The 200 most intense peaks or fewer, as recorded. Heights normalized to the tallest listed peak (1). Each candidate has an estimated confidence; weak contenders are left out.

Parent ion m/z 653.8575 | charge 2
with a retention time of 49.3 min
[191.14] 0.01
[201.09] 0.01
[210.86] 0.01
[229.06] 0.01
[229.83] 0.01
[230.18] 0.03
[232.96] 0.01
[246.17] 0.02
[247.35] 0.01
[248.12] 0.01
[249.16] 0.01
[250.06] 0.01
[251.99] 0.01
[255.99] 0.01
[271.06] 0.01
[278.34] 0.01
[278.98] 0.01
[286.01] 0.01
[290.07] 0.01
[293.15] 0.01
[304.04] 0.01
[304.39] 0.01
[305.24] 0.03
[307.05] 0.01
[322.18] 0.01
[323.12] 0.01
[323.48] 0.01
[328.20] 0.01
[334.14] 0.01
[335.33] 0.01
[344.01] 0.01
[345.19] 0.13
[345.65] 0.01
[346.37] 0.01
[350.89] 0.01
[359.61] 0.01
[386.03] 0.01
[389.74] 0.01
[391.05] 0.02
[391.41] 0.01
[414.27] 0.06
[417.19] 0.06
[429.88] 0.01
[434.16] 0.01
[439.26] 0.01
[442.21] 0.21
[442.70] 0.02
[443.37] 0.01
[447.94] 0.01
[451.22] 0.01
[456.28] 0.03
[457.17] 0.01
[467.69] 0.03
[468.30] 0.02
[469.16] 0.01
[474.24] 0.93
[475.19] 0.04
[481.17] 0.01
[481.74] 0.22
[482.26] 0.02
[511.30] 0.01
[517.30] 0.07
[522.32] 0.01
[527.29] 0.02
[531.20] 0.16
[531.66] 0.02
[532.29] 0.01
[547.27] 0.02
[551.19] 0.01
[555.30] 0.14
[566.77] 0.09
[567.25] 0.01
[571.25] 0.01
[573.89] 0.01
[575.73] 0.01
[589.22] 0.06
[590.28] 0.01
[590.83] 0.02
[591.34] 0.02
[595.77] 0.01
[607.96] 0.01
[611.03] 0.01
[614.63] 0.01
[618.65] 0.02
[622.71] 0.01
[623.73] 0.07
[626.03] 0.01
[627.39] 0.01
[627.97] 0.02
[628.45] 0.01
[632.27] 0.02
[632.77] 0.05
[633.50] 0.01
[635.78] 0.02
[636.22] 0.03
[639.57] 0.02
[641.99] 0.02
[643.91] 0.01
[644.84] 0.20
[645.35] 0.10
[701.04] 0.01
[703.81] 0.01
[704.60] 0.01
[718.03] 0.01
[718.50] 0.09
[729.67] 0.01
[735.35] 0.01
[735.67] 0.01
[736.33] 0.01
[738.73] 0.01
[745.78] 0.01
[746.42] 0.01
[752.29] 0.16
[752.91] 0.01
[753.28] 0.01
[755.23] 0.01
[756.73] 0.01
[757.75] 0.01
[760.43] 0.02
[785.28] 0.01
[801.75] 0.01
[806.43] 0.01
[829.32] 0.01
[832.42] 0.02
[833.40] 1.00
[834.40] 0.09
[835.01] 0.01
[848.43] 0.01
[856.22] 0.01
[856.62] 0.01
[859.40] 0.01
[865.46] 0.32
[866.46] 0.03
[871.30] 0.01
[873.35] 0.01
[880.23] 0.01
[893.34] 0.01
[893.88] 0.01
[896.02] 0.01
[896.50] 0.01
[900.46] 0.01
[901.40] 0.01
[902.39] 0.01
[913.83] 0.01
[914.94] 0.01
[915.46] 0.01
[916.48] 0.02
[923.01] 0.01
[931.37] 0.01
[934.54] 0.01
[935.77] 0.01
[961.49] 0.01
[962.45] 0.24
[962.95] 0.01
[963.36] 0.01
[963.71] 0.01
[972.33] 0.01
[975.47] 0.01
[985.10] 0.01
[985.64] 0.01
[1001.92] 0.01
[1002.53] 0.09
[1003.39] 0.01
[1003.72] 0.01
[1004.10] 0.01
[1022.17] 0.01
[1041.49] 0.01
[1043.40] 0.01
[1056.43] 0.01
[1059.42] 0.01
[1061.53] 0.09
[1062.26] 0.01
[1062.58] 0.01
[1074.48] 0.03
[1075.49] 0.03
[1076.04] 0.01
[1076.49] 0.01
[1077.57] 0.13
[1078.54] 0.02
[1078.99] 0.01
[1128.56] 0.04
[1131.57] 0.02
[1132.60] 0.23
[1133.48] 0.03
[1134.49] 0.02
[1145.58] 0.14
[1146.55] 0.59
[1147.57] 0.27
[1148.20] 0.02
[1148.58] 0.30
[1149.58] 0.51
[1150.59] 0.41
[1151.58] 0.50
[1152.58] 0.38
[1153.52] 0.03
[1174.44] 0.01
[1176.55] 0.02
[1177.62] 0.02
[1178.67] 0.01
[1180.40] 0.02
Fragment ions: b4 at 833.40, y4 at 474.24, y7 at 865.46, b5 at 962.45, b7 at 1132.60, b5²⁺ at 481.74, b1 at 442.21, precursor-H2O²⁺ at 644.84, y6 at 752.29, b6²⁺ at 531.20, b2 at 555.30, y3 at 345.19, b7²⁺ at 566.77, b4 isotope at 834.40, b6 at 1061.53, b3 at 718.50, a1 at 414.27, y5 at 589.22, b4²⁺ at 417.19, y4 isotope at 475.19, y7 isotope at 866.46, y4-H2O at 456.28, b7 isotope at 1133.48, y5 isotope at 590.28, y4-H2O isotope at 457.17
Best candidate: [+304.2071]-HLYDEVAR
P(correct): 99%
PTMs: a TMTpro tag on the N-terminus
Error: +0.2 ppm
Matched intensity: 47%
Cleavages seen: 7 of 7
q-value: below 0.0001
From protein: Shikimate kinase (aroK, A0A291Q472)
Position in protein: 138-145
Taxon: Streptomyces formicae
Observed mass: 1305.700 Da
Residues the ladder does not order: none

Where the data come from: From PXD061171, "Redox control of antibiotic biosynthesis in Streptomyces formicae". This sample is of Streptomyces formicae origin. Experimental condition: material: whole-cell biomass; medium: SFM agar; time: 5 days growth. Digest: trypsin. MS2 spectra: CID, acquired on Orbitrap Eclipse. Fragments were measured at unit resolution, so match them within 0.5 m/z.